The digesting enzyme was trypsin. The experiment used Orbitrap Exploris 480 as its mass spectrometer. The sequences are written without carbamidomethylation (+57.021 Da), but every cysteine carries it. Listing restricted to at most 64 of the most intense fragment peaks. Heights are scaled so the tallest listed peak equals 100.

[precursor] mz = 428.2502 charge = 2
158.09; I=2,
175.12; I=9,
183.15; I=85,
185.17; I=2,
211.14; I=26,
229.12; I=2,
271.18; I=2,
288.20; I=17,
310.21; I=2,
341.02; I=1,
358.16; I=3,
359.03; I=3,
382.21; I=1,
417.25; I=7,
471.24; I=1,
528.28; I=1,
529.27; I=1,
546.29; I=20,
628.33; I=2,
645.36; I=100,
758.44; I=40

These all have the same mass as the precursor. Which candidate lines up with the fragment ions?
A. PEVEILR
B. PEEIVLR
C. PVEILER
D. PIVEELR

D, namely PIVEELR. b and y ions that find a matching peak: 3 for A, 3 for B, 3 for C and 8 for D.

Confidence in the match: confident, 99%
Matched peaks: {"y(1)-NH3": 158.09, "y(1)": 175.12, "a(2)": 183.15, "b(2)": 211.14, "internal VE": 229.12, "y(2)-NH3": 271.18, "y(2)": 288.20, "b(3)": 310.21, "internal VEE": 358.16, "y(3)": 417.25, "internal IVEE": 471.24, "y(4)-H2O": 528.28, "y(4)": 546.29, "y(5)-NH3": 628.33, "y(5)": 645.36, "y(6)": 758.44}